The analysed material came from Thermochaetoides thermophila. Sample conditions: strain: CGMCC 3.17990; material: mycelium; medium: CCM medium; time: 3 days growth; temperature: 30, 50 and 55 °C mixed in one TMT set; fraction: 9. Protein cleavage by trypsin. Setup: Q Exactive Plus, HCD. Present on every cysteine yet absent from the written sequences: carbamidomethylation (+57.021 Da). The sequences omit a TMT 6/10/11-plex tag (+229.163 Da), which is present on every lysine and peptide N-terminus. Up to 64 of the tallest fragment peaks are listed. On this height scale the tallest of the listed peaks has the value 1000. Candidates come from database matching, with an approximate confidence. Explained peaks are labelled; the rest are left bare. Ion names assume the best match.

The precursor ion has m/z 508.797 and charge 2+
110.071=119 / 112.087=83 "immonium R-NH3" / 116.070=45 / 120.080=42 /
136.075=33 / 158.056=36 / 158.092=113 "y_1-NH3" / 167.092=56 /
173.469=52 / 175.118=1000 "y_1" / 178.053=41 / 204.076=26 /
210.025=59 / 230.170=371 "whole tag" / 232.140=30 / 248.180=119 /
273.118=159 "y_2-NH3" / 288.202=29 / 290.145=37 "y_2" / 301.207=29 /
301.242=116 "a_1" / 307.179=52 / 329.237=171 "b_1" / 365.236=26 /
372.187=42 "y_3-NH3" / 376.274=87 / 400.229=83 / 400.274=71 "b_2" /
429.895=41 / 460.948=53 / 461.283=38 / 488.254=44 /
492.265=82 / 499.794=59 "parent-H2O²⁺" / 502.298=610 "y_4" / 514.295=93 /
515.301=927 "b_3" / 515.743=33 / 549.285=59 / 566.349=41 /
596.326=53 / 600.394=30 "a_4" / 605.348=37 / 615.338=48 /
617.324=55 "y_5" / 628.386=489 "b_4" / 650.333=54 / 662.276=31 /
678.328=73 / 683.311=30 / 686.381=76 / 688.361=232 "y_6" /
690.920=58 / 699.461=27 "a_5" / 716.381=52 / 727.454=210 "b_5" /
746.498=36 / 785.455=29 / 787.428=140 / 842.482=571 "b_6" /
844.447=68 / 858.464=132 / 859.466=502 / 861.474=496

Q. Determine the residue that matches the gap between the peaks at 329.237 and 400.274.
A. The gap amounts to 71.037; the matching residue is alanine (A) at residue mass 71.037.

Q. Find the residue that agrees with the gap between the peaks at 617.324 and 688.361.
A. Here the gap is 71.037, a match for alanine (A) with its residue mass of 71.037.

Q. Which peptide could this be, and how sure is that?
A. VADIVDR
Match probability: 90%
Alternatives: none

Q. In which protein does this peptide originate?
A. Serine hydroxymethyltransferase (CTHT_0047070, G0S9T2, Chaetomium thermophilum), residues 459 to 465.

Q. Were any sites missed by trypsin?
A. Count: 0.